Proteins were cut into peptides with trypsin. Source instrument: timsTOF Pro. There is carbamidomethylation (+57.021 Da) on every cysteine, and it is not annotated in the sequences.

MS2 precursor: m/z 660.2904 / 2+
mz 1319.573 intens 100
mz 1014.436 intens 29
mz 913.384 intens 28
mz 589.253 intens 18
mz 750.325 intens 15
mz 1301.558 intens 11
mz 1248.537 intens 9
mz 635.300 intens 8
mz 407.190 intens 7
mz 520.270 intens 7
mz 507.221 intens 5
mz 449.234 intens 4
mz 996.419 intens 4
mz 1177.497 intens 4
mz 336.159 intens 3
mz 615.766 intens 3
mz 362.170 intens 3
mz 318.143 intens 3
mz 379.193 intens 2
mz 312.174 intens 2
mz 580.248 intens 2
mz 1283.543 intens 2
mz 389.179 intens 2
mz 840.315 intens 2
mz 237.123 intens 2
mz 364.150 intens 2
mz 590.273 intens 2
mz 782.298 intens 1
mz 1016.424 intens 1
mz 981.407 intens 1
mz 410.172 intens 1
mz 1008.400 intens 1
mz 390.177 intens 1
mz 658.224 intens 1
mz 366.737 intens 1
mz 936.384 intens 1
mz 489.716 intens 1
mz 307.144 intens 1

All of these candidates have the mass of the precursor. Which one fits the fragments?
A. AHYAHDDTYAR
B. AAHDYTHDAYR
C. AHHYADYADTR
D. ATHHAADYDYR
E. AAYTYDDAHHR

E, namely AAYTYDDAHHR. Match counts for b and y ions: 1 for A, 3 for B, 1 for C, 1 for D and 12 for E.

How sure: 99%
Matched peaks:
* 312.174 = y2
* 379.193 = a4
* 389.179 = b4-H2O
* 407.190 = b4
* 449.234 = y3
* 520.270 = y4
* 580.248 = y9-H2O(2+)
* 589.253 = y9(2+)
* 615.766 = y10-H2O(2+)
* 635.300 = y5
* 750.325 = y6
* 782.298 = b7-H2O
* 913.384 = y7
* 996.419 = y8-H2O
* 1008.400 = b9
* 1014.436 = y8
* 1177.497 = y9
* 1248.537 = y10
* 1319.573 = p